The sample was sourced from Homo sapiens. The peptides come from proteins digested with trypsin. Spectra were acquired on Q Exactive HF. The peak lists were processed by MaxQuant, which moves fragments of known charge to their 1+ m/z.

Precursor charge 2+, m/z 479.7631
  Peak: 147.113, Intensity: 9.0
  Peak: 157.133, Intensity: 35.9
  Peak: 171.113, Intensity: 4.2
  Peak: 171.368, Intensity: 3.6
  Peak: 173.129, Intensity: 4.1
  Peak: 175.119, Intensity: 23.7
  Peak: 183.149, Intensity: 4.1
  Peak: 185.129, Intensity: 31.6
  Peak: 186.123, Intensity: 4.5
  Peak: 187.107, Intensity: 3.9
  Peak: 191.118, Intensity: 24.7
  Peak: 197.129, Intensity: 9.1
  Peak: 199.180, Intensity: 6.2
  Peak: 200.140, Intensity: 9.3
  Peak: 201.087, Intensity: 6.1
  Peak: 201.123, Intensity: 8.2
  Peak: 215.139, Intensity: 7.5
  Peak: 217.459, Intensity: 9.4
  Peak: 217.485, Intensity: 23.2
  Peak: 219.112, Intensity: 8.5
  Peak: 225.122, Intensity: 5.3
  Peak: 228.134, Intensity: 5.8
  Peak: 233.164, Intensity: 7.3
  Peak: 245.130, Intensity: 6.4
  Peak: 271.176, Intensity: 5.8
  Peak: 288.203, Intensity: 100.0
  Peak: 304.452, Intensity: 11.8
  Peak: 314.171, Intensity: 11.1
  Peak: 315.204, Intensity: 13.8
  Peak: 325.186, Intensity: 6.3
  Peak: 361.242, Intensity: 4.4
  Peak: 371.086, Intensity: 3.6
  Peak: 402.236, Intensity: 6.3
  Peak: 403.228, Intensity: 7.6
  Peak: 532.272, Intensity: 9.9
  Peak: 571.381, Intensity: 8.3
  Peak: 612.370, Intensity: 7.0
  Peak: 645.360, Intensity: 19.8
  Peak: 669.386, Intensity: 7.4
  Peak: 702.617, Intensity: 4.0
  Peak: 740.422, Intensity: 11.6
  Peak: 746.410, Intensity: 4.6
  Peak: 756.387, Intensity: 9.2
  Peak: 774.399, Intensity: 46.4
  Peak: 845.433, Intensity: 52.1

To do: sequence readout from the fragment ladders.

Precursor m/z = 479.7631, charge = 2+, neutral mass = 957.512 Da.

y series, C-terminal end first, starting from the mass of water plus a proton (19.018):
y1 175.119: +156.101 = R
y2 288.203: +113.084 = L/I
y3 403.228: +115.025 = D
y4 532.272: +129.044 = E
y5 645.360: +113.088 = L/I
y6 774.399: +129.039 = E
y7 845.433: +71.034 = A
From the last y ion to the whole peptide (MH+): 113.09 = L/I

We read the b series from the N-terminus, starting from a proton (1.007):
b2 185.129: +184.122 = a gap, perhaps A + L/I
b3 314.171: +129.042 = E

Match = IAEIEDIR, mass (calc.) = 957.513 Da. The mass differences alone cannot distinguish L from I.

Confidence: 0.99
Interpreted peaks:
y2 288.203
y7 845.433
y6 774.399
a2 157.133
b2 185.129
y1 175.119
y5 645.360
b3 314.171
y4 532.272
y6-H2O 756.387
y3 403.228
int(AE) 201.087
y2-NH3 271.176